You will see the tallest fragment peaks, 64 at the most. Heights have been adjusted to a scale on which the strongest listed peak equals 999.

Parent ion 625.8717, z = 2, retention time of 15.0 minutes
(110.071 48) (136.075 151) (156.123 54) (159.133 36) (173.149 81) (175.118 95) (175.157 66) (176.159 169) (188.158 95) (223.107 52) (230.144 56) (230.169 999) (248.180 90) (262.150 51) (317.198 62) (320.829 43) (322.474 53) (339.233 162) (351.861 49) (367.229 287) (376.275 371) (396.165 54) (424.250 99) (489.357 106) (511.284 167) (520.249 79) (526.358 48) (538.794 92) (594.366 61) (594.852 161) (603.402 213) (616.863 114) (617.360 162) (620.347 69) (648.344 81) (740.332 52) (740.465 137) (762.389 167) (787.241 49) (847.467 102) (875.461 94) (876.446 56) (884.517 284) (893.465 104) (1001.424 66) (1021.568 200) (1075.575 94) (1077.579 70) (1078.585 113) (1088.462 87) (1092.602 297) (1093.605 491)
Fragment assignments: tag ion (230.169); y1 (376.275); b1 (367.229); y6 (884.517); y3 (603.402); b3 (511.284); b5 (762.389); a1 (339.233); p-17^2 (617.360); y4 (740.465); p-18^2 (616.863); y2 (489.357); b2 (424.250); b6 (875.461); b4 (648.344); a4 (620.347); int GSHN (396.165); Imm-H (110.071)
Best candidate: [TMT6plex]-HGSHNIK[TMT6plex] (99%)
Mods: a TMT 6/10/11-plex tag on the N-terminus and a TMT 6/10/11-plex tag on K7
Calculated mass: 1249.7297 Da
Explained intensity: 51%
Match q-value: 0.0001
Observed mass: 1249.729 Da
Residues whose order the peaks leave open: none

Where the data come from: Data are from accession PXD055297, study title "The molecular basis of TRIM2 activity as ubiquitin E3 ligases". The study covers Homo sapiens and Mus musculus. Sample conditions: method: TMT isobaric labelling, high pH reversed-phase fractionation, nanoLC-MS/MS DDA; fraction: fraction 11. The proteins had been digested by trypsin. Fragmentation was done with HCD.